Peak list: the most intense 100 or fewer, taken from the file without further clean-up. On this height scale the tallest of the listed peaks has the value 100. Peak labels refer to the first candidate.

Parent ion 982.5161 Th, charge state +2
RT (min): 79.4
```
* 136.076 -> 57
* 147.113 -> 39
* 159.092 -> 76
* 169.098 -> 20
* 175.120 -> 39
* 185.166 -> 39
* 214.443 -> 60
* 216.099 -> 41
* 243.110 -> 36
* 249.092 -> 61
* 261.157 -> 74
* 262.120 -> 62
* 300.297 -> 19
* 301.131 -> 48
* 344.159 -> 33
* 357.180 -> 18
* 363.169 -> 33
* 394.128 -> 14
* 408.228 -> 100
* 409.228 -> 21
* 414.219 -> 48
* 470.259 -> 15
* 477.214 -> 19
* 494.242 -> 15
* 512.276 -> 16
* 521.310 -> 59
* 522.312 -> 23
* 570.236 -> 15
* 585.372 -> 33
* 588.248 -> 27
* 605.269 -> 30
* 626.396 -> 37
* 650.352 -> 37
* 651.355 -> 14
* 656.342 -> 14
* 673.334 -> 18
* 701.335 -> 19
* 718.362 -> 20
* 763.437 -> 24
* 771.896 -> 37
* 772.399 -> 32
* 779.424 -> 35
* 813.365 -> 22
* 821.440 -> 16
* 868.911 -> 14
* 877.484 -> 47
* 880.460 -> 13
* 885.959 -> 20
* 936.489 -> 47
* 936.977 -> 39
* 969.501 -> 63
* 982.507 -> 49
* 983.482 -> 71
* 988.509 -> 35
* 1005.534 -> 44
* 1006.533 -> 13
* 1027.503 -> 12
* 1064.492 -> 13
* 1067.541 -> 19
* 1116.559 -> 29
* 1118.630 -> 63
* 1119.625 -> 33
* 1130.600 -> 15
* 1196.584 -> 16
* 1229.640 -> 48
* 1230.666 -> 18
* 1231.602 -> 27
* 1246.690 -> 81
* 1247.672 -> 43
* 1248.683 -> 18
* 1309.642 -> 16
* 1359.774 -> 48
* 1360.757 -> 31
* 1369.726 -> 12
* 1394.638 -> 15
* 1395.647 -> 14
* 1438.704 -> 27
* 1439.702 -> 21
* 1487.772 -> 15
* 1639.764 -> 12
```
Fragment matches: 147.113 y1, 261.157 y2, 408.228 y3, 521.310 y4, 650.352 y5, 763.437 y6, 877.484 y7, 1005.534 y8, 1118.630 y9, 1246.690 y10, 1359.774 y11, 262.120 b2, 363.169 b3, 477.214 b4, 605.269 b5, 718.362 b6, 988.509 y8-NH3, 1229.640 y10-NH3, 588.248 b5-NH3, 701.335 b6-NH3, 344.159 TNQ internal, 357.180 NLE internal, 409.228 y3 M+1, 522.312 y4 M+1, 651.355 y5 M+1, 1006.533 y8 M+1, 1119.625 y9 M+1
Sequences that fit: {"FNTNQIQLQNLEIFNK": "99%"}
Chemical formula: C88H138N24O27
Calculated monoisotopic mass: 1963.0163 Da
Explained intensity: 41%
Bonds covered: 14 of 15
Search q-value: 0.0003
Protein's organism: Plasmodium falciparum
Precursor neutral mass: 1963.018 Da
Stretches of unproven order: F1-N2

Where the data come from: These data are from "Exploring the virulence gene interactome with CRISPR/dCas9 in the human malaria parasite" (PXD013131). This one is from Plasmodium falciparum 3D7. Recorded for this sample: strain: 3D7. Digest: trypsin. Instrument: Q Exactive HF-X; fragmentation: HCD.